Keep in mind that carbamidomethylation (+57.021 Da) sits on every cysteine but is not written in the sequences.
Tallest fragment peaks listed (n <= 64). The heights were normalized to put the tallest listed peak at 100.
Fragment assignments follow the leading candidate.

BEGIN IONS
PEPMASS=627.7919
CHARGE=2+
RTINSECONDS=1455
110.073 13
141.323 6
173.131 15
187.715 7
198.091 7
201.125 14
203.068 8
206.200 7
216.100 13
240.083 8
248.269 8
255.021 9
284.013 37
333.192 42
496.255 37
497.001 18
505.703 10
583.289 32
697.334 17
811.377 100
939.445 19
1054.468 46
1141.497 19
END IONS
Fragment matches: 811.38 [y(7)], 1054.47 [y(9)], 333.19 [y(3)], 496.26 [y(4)], 583.29 [y(5)], 1141.50 [y(10)], 939.45 [y(8)], 697.33 [y(6)], 173.13 [a(2)], 201.13 [b(2)], 203.07 [internal-SN[Deamidated]]
Suggested sequence: LSN[Deamidated]QNNSYGTR
Confidence in the match: 95%
Modified residues: deamidation on N3
Formula: C50H79N17O21
Calculated monoisotopic mass: 1253.5636 Da
Mass error: +4.5 ppm
Intensity explained: 71%
From protein: NADPH oxidase 4 (NOX4, Q9NPH5)
Residues: 559-569
Species: Homo sapiens
Measured neutral mass: 1253.569 Da
Residues whose order the peaks leave open: G9-R11

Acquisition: organism=Homo sapiens. Protease used: trypsin. MS2 fragmentation method: HCD.